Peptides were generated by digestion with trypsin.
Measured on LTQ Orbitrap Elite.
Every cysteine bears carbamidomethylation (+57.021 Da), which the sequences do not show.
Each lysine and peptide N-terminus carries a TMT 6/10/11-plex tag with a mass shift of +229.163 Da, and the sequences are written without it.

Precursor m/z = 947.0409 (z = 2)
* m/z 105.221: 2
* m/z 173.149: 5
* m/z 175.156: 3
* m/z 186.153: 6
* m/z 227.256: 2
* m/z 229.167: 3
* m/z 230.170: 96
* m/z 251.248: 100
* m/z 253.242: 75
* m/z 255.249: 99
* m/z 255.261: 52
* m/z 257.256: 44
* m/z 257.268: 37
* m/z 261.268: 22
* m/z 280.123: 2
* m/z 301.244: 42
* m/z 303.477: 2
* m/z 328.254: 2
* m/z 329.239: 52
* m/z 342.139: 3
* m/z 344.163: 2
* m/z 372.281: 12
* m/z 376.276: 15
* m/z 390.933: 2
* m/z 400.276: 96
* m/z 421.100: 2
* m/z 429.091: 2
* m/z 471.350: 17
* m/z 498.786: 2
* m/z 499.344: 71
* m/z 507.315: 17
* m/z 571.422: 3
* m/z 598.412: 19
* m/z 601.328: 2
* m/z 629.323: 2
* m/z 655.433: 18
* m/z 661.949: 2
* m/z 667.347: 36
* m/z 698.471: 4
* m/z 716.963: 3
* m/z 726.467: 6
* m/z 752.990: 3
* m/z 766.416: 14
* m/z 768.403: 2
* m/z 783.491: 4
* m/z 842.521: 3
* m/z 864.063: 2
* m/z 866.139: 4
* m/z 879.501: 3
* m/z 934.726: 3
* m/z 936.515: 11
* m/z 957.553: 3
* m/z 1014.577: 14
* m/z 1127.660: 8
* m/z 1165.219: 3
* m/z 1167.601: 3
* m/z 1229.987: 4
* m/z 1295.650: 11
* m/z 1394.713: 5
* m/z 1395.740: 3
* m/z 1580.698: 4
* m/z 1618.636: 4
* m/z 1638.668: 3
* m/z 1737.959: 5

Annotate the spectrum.
230.170 (whole tag) | 301.244 (a1) | 329.239 (b1) | 372.281 (a2) | 376.276 (y1) | 400.276 (b2) | 471.350 (a3) | 499.344 (b3) | 507.315 (y2) | 598.412 (b4) | 655.433 (b5) | 667.347 (y3) | 698.471 (a6) | 726.467 (b6) | 766.416 (y4) | 783.491 (b7) | 879.501 (y5) | 936.515 (y6) | 957.553 (b9) | 1014.577 (b10) | 1127.660 (b11) | 1167.601 (y9) | 1295.650 (y11) | 1394.713 (y12)

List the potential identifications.
* VAVVGAGSSGLVCMK (99%)